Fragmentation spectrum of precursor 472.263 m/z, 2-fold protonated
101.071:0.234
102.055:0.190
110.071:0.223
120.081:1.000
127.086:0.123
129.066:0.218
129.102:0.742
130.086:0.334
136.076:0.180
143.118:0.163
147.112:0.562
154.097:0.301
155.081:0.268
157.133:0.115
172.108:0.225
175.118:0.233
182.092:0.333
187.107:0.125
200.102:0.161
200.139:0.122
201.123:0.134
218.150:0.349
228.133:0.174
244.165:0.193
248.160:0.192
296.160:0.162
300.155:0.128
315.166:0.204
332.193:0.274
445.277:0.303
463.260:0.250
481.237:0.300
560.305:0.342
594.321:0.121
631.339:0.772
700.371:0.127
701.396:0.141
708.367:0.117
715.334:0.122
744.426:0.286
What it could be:
1. QAIADINAK: 99%
Mods: none; Calculated monoisotopic mass: 942.5134 Da; Intensity explained: 63%; Measured neutral mass: 942.511 Da; Residues whose order the peaks leave open: Q1-A2
Identified fragments: y6 at 631.339, y1-H2O at 129.102, y1 at 147.112, y2 at 218.150, y5 at 560.305, y1-NH3 at 130.086, b2-H2O at 182.092, y4 at 445.277, b5-H2O at 481.237, y7 at 744.426, y3 at 332.193, p-H2O++ at 463.260, a1 at 101.071, a2 at 172.108, y3-NH3 at 315.166, int IN at 228.133, b3-NH3 at 296.160, b2 at 200.102, y2-NH3 at 201.123, int IAD at 300.155, y2-H2O at 200.139, b6-H2O at 594.321, b7-H2O at 708.367

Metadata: The proteins underwent trypsin digestion. Measured on Q Exactive (HCD).